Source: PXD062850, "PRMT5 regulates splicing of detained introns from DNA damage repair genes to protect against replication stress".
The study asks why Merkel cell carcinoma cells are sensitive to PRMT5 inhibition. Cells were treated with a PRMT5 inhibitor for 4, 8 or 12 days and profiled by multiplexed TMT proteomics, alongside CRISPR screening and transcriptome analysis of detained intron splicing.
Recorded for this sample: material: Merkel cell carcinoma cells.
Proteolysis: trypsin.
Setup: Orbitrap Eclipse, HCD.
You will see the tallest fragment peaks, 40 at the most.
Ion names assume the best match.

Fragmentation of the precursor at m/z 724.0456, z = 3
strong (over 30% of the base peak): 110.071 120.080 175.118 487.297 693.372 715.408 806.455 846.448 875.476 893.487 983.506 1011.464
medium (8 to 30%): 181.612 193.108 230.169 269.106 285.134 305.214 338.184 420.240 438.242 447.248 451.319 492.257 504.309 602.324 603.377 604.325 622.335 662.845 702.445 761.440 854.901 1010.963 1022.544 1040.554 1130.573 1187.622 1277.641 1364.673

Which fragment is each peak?
  175.12 y1
  487.30 y5
  602.32 y6
  715.41 y7
  846.45 y8
  983.51 y9
  492.26 y9++
  1130.57 y10
  1277.64 y11
  1364.67 y12
  420.24 b1
  622.34 b3
  693.37 b4
  806.46 b5
  893.49 b6
  1040.55 b7
  1187.62 b8
  662.85 b9++
  604.33 b3-H2O
  875.48 b6-H2O
  1022.54 b7-H2O
  269.11 internal HM
  285.13 internal FH
  110.07 imm H
  120.08 imm F
  305.21 intact tag

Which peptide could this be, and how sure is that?
* [+304.2071]-DTTALSFFHMLN[+0.9840]GAALR [0.99]

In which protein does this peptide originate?
Leucine-rich PPR motif-containing protein, mitochondrial (LRPPRC, P42704), residues 783 to 799.

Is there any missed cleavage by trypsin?
There are none.

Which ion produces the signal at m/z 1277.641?
Peak m/z 1277.641 -> y11: the last 11 residues (FFHMLNGAALR), charge 1+.